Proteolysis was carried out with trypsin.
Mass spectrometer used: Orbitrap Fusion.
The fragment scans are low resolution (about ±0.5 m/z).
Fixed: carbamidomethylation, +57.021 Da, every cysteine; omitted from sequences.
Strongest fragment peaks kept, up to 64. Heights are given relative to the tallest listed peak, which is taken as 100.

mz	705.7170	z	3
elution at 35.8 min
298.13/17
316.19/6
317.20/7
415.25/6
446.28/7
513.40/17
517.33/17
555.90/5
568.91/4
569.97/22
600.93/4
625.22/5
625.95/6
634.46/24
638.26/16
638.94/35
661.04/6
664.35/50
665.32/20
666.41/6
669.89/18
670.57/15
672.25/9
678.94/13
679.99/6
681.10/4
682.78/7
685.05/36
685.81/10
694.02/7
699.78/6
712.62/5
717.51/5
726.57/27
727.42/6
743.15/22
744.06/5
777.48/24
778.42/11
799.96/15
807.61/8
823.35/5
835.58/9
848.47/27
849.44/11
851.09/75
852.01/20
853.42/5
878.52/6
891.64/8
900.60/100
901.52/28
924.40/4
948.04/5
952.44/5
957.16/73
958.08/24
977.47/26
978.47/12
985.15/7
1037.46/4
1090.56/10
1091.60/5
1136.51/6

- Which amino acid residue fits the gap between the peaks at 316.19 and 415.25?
  Measured gap 99.06 versus residue mass 99.07: a match to valine (V).

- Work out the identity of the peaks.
  y3 317.20; y4 446.28; y5 517.33; y6 664.35; y7 777.48; y8 848.47; y9 977.47; y10 1090.56; y12(2+) 678.94; y13(2+) 743.15; y14(2+) 807.61; y15(2+) 851.09; y16(2+) 900.60; y17(2+) 957.16; y18(3+) 672.25; b3 316.19; b4 415.25; b9(2+) 513.40; b10(2+) 569.97; b11(2+) 634.46; b13(2+) 726.57; b14(2+) 799.96; b15(2+) 835.58; b18(2+) 985.15; b3-H2O 298.13; b8-H2O 878.52; b13-H2O(2+) 717.51; b17(3+) or y17(3+) 638.26; b12(2+) or y12-H2O(2+) 669.89; y6 iso1 665.32; y7 iso1 778.42; y8 iso1 849.44; y9 iso1 978.47; y10 iso1 1091.60

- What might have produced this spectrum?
  TTIVSEKHELEALFAELGK [0.99]

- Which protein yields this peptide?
  Uncharacterized protein (PTZ04_12255, A0ABT5UQ25), residues 33 to 51; the same sequence is also encoded elsewhere (other genes: 2).

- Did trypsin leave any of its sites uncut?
  The missed-cleavage count is 1, with no cut after K7.

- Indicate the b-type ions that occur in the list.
  b3, b4, b9, b10, b11, b13, b14, b15 and b18.

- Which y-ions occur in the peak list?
  y3, y4, y5, y6, y7, y8, y9, y10, y12, y13, y14, y15, y16, y17 and y18.